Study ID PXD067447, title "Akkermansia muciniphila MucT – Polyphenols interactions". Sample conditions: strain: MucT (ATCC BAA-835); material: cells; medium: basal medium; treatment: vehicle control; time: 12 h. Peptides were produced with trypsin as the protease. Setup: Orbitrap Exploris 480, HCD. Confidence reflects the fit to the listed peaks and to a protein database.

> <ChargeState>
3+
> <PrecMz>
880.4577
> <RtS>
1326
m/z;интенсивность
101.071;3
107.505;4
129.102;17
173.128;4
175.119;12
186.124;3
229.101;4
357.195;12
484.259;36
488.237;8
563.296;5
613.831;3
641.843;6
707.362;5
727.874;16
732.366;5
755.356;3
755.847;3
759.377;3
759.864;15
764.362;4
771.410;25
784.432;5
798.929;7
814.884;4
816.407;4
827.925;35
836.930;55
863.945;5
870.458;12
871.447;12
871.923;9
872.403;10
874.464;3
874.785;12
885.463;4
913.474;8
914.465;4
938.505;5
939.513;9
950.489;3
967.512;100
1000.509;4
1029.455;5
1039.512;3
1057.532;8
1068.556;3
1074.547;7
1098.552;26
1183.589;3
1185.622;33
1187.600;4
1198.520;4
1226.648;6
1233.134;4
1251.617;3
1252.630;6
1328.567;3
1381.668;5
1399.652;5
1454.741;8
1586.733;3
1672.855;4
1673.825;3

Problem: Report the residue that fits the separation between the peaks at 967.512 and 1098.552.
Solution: For a gap of 131.040, the match is methionine (M), with residue mass 131.040.

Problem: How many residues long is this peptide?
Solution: Residues: 23.

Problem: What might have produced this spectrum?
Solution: SLAERVQESGKPMKMPPLNAYHR
P(correct): 0.99

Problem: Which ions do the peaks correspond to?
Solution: Q immonium at 101.071, a2 at 173.128, y1 at 175.119, GK internal at 186.124, PM internal at 229.101, KPM internal at 357.195, y8++ at 484.259, PMKM internal at 488.237, y10++ at 613.831, b12++ at 641.843, b13++ at 707.362, y12++ at 727.874, b14++ at 771.410, b7 at 784.432, b15-H2O++ at 827.925, b15++ at 836.930, y15++ at 863.945, y7 at 870.458, p-NH3+++ at 874.785, b16++ at 885.463, b8 at 913.474, y8-NH3 at 950.489, y8 at 967.512, b9 at 1000.509, b10-H2O at 1039.512, b10 at 1057.532, b20-NH3++ at 1074.547, y9 at 1098.552, b11 at 1185.622, y10 at 1226.648, b22++ at 1233.134, y12 at 1454.741, b15 at 1672.855

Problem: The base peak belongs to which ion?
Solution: The signal at m/z 967.512 corresponds to y8, namely the last 8 residues (PPLNAYHR), charge 1+.

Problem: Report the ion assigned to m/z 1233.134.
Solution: The annotation at m/z 1233.134 is b22++, which stands for the first 22 residues (SLAERVQESGKPMKMPPLNAYH), charge 2+.